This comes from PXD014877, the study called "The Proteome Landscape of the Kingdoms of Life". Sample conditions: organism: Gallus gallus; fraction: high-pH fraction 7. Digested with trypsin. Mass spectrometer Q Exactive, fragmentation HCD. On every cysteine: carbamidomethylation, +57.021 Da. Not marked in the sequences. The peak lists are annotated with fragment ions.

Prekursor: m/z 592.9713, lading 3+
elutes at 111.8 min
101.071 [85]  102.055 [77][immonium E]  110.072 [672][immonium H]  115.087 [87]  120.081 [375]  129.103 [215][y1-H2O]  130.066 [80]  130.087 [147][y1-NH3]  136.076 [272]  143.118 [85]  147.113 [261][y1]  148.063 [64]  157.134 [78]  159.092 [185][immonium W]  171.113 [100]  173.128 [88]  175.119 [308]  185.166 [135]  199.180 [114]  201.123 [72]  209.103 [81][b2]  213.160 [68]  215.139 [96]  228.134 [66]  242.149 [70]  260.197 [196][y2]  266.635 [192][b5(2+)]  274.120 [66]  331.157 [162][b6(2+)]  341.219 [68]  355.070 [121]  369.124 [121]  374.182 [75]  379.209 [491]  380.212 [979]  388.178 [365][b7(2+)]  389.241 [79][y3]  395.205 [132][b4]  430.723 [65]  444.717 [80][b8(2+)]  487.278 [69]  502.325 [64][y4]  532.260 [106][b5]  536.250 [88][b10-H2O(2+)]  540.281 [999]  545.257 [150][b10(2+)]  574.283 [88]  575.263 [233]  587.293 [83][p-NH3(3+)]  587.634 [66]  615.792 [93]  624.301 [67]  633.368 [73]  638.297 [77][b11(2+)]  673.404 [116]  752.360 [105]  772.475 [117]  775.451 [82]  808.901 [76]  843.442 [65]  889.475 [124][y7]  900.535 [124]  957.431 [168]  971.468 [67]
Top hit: HASVHENLNSWIELK [almost certain]
Monoisotopic mass: 1775.8955 Da | Matched intensity: 34% | From protein: E3 ubiquitin-protein ligase MYCBP2 (MYCBP2, A0A8V0X3S6) | Protein positions: 2077-2091 | Observed mass: 1775.892 Da | Order not shown by the fragments: H1-A2, S3-V4, N9-S10